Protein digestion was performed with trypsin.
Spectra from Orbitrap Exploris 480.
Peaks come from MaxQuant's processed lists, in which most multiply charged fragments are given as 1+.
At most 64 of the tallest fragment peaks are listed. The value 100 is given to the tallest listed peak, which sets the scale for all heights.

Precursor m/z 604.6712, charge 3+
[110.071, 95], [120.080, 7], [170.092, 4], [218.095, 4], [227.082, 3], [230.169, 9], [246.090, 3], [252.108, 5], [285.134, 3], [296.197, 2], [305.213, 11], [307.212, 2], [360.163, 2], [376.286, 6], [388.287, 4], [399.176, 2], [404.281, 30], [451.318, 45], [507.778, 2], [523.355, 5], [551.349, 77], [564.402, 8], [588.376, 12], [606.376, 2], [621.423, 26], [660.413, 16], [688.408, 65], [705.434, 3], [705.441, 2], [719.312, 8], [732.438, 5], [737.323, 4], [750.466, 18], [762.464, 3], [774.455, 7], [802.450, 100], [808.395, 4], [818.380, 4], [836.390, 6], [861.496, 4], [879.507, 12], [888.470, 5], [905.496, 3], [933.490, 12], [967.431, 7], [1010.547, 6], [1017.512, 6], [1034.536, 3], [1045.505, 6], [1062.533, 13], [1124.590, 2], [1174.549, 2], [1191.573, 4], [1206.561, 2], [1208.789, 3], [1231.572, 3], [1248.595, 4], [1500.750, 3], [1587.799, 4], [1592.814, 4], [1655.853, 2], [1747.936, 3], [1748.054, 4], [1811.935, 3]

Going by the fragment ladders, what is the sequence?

With m/z 604.6712 and charge 3+, the precursor has a neutral mass of 1810.992 Da.

The y ions, taken from the C-terminus, build up from water plus a proton (19.018):
y1 451.318: +432.300 = K(+304.21)
y2 564.402: +113.084 = L/I
y3 621.423: +57.021 = G
y4 750.466: +129.043 = E
y5 879.507: +129.041 = E
y6 1010.547: +131.040 = M
y7 1124.590: +114.043 = N
Delta mass, final y ion to intact peptide (MH+): 687.41 = residues not identified by this step

b series, N-terminal residue first, counted from a proton (1.007):
b1 404.281: +403.274 = V with the terminal +304.21
b2 551.349: +147.068 = F
b3 688.408: +137.059 = H
b4 802.450: +114.042 = N
b5 933.490: +131.040 = M
b6 1062.533: +129.043 = E
b7 1191.573: +129.040 = E
b8 1248.595: +57.022 = G
Gap between the last b ion and the whole peptide (MH+, less water): 545.39 = possibly K(+304.21) + L/I (order not shown)

(tmtpro)-VFHNMEEGLK(tmtpro), calculated mass 1810.990 Da, is the peptide that was matched. The steps do not tell L from I, so the letters chosen there are not shown by the ladders.

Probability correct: 99%
Marked peaks:
451.318	y(1)
564.402	y(2)
621.423	y(3)
750.466	y(4)
879.507	y(5)
1010.547	y(6)
1124.590	y(7)
404.281	b(1)
551.349	b(2)
688.408	b(3)
802.450	b(4)
933.490	b(5)
1062.533	b(6)
1191.573	b(7)
1248.595	b(8)
861.496	y(5)-18
1045.505	b(6)-17
1174.549	b(7)-17
1231.572	b(8)-17
376.286	a(1)
523.355	a(2)
660.413	a(3)
774.455	a(4)
905.496	a(5)
1034.536	a(6)
218.095	int. NM-28
246.090	int. NM
252.108	int. HN
285.134	int. FH
399.176	int. FHN
110.071	Imm-H
120.080	Imm-F
305.213	whole tag